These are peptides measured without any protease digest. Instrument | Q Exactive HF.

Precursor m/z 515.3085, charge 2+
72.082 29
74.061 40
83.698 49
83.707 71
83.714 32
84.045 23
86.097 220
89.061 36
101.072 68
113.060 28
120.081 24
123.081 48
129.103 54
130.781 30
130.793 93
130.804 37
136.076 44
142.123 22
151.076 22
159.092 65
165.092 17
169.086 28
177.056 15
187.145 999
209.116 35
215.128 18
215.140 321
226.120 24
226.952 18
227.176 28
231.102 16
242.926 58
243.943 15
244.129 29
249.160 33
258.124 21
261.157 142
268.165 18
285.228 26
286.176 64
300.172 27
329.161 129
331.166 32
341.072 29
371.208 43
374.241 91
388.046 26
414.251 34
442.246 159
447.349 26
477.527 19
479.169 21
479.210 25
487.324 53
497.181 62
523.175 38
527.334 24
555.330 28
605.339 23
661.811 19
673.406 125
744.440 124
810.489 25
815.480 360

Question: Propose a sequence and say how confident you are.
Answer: TLAAWLINK (firm, 99%)

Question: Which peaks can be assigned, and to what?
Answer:
a1: 74.061
L/I immonium: 86.097
y1-H2O: 129.103
W immonium: 159.092
a2: 187.145
b2: 215.140
internal LI: 227.176
y2-NH3: 244.129
internal AW: 258.124
y2: 261.157
b3-H2O: 268.165
b3: 286.176
internal WL: 300.172
internal AAW: 329.161
internal AWL: 371.208
y3: 374.241
internal LAAW: 442.246
y4: 487.324
y5: 673.406
y6: 744.440
y7: 815.480